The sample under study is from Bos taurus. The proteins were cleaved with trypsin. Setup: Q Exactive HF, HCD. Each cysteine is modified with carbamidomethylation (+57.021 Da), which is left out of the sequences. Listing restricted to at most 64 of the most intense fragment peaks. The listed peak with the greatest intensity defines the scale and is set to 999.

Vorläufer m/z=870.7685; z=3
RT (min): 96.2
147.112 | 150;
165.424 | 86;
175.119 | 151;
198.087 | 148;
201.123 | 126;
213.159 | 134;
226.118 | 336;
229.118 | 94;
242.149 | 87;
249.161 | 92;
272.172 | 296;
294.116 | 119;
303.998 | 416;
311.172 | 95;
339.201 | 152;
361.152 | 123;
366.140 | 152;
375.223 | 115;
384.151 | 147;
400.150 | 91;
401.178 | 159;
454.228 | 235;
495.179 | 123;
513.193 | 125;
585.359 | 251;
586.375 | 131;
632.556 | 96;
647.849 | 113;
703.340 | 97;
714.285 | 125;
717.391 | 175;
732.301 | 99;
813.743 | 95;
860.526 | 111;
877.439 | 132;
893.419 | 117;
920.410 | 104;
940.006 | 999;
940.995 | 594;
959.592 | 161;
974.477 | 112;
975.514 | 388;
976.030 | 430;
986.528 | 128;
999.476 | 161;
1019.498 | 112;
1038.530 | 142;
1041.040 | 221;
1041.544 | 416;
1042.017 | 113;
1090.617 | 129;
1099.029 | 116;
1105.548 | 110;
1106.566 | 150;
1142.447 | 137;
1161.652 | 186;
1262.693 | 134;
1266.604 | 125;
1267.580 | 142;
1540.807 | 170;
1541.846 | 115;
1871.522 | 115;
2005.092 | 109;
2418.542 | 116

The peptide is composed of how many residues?
Peptide length = 24 residues.

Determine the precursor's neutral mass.
2609.284 Da, found by subtracting 1.00728 from the m/z and multiplying the difference by 3.

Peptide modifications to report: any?
Modifications to report: none.

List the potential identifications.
{"GGTNAEMAPQIDYTAMVFKPIVEK": "near certain"}

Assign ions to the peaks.
y(1) at 147.112 | b(3)-H2O at 198.087 | internal PQI at 339.201 | y(3) at 375.223 | b(5)-NH3 at 384.151 | b(5) at 401.178 | internal PQID at 454.228 | b(6)-NH3 at 513.193 | y(5) at 585.359 | b(8)-H2O at 714.285 | b(8) at 732.301 | y(7) at 860.526 | y(16)^2 at 940.006 | y(8) at 959.592 | y(17)^2 at 975.514 | y(18)^2 at 1041.040 | y(18)^2 isotope at 1041.544 | y(9) at 1090.617 | y(19)^2 at 1105.548 | y(10) at 1161.652 | y(11) at 1262.693 | y(13) at 1540.807

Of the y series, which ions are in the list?
y1, y3, y5, y7, y8, y9, y10, y11, y13, y16, y17, y18 and y19.

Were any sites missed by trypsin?
No.

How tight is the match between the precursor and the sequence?
The calculated value is m/z 870.7696, and the resulting error is -1.3 ppm.